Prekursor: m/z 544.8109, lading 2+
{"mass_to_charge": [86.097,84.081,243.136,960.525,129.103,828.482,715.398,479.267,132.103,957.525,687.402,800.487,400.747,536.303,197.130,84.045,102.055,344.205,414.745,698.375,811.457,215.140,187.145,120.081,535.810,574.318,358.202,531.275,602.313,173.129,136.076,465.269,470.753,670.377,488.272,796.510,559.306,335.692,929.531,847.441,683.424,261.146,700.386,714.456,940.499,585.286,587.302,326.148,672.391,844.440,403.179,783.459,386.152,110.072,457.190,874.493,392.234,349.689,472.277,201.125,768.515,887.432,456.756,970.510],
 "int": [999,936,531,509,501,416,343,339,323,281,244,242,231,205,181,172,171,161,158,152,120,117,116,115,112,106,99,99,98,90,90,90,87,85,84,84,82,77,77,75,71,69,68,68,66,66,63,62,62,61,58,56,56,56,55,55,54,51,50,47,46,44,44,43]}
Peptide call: KMDRALLEL, 99%
PTMs: none; Chemical formula: C47H85N13O14S; Theoretical neutral mass: 1087.6060 Da; Explained intensity: 69%; Protein's organism: Homo sapiens; Measured neutral mass: 1087.607 Da
Peak identities:
- imm L/I, 86.097
- imm K-NH3, 84.081
- y2-H2O, 243.136
- y8, 960.525
- b7, 828.482
- b6, 715.398
- b8++, 479.267
- y1, 132.103
- b8, 957.525
- a6, 687.402
- a7, 800.487
- p-NH3++, 536.303
- imm E-H2O, 84.045
- imm E, 102.055
- b7++, 414.745
- b6-NH3, 698.375
- b7-NH3, 811.457
- p-H2O++, 535.810
- a5, 574.318
- b6++, 358.202
- b4, 531.275
- b5, 602.313
- b8-NH3++, 470.753
- a8, 929.531
- y2, 261.146
- y6, 714.456
- b8-NH3, 940.499
- b5-NH3, 585.286
- int MDR, 403.179
- b6-NH3++, 349.689

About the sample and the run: This sample is of Homo sapiens origin. Sample conditions: run type: fraction series; strain: SK-N-MC expressing HLA-A*02:01; material: cells; health: Ewing sarcoma; treatment: interferon gamma; dose: 100 IU/mL; time: 24 h; extract: HLA class I peptides (bb7.2 immunoprecipitation); fraction: 9. The peptides were analyzed without enzymatic digestion. The spectra come from Orbitrap Fusion, and fragmentation was by HCD.